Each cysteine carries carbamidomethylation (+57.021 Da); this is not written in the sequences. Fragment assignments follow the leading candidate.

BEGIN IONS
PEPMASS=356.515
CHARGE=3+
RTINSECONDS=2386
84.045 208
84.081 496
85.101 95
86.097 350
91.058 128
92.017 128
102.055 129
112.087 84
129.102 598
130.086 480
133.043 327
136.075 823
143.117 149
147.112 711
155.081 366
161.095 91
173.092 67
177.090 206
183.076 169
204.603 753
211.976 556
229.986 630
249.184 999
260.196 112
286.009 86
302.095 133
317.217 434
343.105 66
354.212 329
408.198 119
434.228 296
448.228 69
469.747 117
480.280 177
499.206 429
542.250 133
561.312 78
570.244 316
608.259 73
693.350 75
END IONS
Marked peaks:
- y1, 147.11
- y2, 260.20
- y3, 317.22
- y4, 480.28
- y6^2+, 354.21
- y7^2+, 434.23
- y8^2+, 469.75
- y1-18, 129.10
- y1-17, 130.09
- b2-18, 183.08
- b3-18, 343.11
- b4-18, 499.21
- b5-18, 570.24
- a1, 102.06
- a2, 173.09
- int RAYG, 448.23
- imm(E-18), 84.05
- imm(K-17), 84.08
- imm(L/I), 86.10
- imm(R-17), 112.09
- imm(C(cam)), 133.04
- imm(Y), 136.08
Candidates: {"EACRAYGLK": "99%"}
Modified residues: only the fixed ones | Formula: C45H74N14O14S | Theoretical neutral mass: 1066.5230 Da | Source protein: X-ray repair cross-complementing protein 6 (XRCC6, P12956) | Precursor neutral mass: 1066.523 Da

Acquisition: The study covers Homo sapiens and Mus musculus. Proteins were digested with trypsin. Spectra from Q Exactive.